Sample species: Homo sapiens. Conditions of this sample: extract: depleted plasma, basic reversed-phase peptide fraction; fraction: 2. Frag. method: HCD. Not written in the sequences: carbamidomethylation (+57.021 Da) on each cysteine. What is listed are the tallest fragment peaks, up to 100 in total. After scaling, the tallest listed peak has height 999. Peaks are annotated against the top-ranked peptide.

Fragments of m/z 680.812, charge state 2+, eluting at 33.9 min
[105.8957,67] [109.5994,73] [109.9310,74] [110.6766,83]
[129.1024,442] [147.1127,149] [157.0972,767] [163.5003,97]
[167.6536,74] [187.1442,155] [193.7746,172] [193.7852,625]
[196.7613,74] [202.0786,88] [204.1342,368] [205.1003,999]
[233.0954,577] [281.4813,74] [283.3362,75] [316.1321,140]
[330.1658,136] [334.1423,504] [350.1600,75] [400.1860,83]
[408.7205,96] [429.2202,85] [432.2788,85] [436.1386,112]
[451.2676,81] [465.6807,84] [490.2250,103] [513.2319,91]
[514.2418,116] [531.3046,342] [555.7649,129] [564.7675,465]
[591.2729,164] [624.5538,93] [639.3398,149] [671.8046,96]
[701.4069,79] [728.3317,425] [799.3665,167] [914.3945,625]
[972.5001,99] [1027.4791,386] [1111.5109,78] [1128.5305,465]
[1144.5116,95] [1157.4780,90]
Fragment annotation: 129.1024 y(1)-H2O+; 147.1127 y(1)+; 204.1342 y(2)+; 205.1003 a(2)+; 233.0954 b(2)+; 316.1321 b(3)-H2O+; 330.1658 internal-TID; 334.1423 b(3)+; 400.1860 y(8)++; 429.2202 b(4)-H2O+; 490.2250 y(5)+; 514.2418 y(10)++; 555.7649 y(11)-H2O++; 564.7675 y(11)++; 591.2729 y(6)+; 671.8046 parent-H2O++; 728.3317 y(7)+; 799.3665 y(8)+; 914.3945 y(9)+; 1027.4791 y(10)+; 1128.5305 y(11)+; 1157.4780 b(11)+
What it could be:
  TMTIDAHTNGN(+0.98)GK [0.85]
  TMTIDAHTN(+0.98)GNGK [0.10]
PTMs: deamidation on N11; Theoretical neutral mass: 1359.6089 Da; Explained intensity: 62%; Cleavages seen: 9 of 12; Protein match: Apolipoprotein B-100 (APOB, P04114); Species: Homo sapiens; Measured neutral mass: 1359.609 Da